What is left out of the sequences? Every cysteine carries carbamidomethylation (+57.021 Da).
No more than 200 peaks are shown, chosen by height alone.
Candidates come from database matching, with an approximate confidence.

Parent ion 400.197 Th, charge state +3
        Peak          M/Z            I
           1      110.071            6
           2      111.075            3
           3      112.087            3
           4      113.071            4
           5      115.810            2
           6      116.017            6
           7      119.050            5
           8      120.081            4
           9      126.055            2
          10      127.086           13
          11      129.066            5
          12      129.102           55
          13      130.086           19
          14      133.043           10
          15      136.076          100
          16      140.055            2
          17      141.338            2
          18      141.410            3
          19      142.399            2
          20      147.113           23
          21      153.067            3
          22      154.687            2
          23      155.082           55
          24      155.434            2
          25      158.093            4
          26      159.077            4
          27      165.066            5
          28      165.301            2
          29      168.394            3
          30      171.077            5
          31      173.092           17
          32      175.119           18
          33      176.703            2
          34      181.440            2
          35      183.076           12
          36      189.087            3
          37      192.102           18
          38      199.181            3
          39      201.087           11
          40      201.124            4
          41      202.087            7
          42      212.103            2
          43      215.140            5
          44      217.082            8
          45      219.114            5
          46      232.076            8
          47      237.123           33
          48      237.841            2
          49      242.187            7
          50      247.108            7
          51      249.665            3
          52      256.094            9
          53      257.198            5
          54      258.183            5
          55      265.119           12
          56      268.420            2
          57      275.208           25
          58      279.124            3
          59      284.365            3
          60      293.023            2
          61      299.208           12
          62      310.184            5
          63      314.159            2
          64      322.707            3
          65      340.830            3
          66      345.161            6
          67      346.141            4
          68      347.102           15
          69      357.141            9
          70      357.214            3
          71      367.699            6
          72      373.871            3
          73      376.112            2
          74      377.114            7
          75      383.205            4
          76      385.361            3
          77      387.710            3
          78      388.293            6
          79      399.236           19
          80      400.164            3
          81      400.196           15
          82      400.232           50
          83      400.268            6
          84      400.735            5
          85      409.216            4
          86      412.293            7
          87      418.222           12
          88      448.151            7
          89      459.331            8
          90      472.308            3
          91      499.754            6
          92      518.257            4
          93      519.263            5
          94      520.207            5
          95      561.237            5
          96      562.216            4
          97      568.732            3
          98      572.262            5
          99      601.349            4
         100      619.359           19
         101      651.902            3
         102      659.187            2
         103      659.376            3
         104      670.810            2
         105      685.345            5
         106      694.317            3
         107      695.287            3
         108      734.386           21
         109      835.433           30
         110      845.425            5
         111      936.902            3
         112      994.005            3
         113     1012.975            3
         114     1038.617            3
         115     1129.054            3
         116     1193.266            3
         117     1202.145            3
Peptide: (+42.01)-GTYTDCAIKK - very strong
Modifications: acetylation on the N-terminus
Elemental formula: C51H83N13O18S
Calculated monoisotopic mass: 1197.5700 Da
Share of listed intensity explained: 46%
Cleavages seen: 8 of 9
Taxon: Homo sapiens
Observed mass: 1197.569 Da
Order not shown by the fragments: G1-T2
Peaks accounted for:
147.113 y1
275.208 y2
388.293 y3
459.331 y4
619.359 y5
310.184 y5 2+
734.386 y6
367.699 y6 2+
835.433 y7
418.222 y7 2+
499.754 y8 2+
201.087 b2
129.102 y1-H2O
130.086 y1-NH3
257.198 y2-H2O
258.183 y2-NH3
409.216 y7-H2O 2+
183.076 b2-H2O
346.141 b3-H2O
562.216 b5-H2O
173.092 a2
400.196 precursor 3+
345.161 int. CAI
347.102 int. DCA
377.114 int. TDC
448.151 int. TDCA
133.043 immonium C(cam)
136.076 immonium Y

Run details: The sample under study is from Homo sapiens. The sample: clinical group: histologically normal; time: adult; material: prostate; extract: SDS-PAGE gel protein fractionation; method: gel fractionation, LTQ Orbitrap Elite; fraction: 06. Digestion was done with trypsin. Acquired with HCD fragmentation.